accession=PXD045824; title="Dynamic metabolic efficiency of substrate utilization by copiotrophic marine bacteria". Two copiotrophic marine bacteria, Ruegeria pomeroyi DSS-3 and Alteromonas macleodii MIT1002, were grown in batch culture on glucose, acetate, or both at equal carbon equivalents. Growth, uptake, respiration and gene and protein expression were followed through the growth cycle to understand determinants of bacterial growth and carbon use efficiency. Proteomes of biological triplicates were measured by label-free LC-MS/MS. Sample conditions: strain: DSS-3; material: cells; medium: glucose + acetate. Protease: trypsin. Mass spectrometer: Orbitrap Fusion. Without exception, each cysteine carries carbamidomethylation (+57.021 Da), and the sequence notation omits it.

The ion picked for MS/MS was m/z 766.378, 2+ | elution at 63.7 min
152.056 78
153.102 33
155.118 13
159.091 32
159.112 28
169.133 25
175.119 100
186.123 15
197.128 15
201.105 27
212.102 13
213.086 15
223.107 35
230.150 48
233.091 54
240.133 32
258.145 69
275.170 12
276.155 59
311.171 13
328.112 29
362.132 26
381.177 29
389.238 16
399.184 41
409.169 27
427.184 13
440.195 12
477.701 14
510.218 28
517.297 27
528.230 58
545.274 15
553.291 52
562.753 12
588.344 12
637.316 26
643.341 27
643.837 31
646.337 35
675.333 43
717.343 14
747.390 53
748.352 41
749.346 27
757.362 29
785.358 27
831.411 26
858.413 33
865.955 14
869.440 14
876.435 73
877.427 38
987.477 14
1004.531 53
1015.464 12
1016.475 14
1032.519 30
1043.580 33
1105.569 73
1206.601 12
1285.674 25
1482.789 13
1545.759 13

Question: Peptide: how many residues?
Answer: The peptide is 13 residues long.

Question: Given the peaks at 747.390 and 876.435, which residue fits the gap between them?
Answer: The interval measures 129.045 and matches glutamate (E), residue mass 129.043.

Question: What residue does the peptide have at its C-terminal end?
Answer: Lysine, symbol K.

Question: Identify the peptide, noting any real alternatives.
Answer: (-17.03)-QESVTKETEQLEK
Assignment confidence: 0.99
Alternative assignments: nothing close

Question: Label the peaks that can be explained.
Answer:
* 213.086 = a2
* 258.145 = y2-H2O
* 276.155 = y2
* 328.112 = b3
* 389.238 = y3
* 399.184 = a4
* 409.169 = b4-H2O
* 427.184 = b4
* 510.218 = b5-H2O
* 517.297 = y4
* 528.230 = b5
* 553.291 = y9++
* 646.337 = y5
* 747.390 = y6
* 757.362 = prec-H2O++
* 785.358 = b7
* 858.413 = y7-H2O
* 876.435 = y7
* 1004.531 = y8
* 1015.464 = b9
* 1016.475 = b9 13C
* 1105.569 = y9